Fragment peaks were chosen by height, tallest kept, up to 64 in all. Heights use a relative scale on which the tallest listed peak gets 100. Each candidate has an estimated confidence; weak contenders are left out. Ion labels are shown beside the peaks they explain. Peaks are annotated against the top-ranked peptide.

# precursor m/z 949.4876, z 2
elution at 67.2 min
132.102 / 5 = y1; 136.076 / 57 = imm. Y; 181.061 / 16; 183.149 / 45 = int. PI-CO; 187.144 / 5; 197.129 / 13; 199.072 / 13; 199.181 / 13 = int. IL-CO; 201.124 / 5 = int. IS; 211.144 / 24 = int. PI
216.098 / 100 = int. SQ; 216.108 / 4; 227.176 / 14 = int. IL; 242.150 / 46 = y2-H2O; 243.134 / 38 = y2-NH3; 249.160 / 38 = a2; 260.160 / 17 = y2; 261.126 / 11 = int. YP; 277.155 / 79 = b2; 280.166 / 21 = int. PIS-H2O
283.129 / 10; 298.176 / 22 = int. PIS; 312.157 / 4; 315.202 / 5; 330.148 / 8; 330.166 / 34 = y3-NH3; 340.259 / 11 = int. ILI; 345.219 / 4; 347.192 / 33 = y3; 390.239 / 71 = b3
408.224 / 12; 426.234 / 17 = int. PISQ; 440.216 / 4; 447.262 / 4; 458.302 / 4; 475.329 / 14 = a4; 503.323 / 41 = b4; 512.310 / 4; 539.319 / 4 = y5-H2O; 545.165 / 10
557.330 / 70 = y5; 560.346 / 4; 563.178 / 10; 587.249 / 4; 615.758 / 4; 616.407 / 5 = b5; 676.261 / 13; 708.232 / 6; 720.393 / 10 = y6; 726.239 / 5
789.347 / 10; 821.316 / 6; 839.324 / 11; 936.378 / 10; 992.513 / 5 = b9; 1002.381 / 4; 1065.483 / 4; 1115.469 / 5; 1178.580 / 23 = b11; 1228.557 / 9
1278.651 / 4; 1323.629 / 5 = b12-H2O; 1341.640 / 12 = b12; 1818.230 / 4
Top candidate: YILILGDGM(ox)ADYPISQL (high)
Chemical formula: C87H136N18O27S | Bond coverage: 10 of 16 | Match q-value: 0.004 | From protein: Proposed homoserine kinase (Cthe_1292, A3DEZ5) | Location: 3-19 | Organism: Acetivibrio thermocellus | Residues whose order the peaks leave open: Y1-I2, G6-M9, A10-D11, P13-I14

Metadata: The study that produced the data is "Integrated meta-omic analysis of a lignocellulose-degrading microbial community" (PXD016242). Proteolytic enzyme: trypsin. Which instrument and fragmentation? Q Exactive and HCD.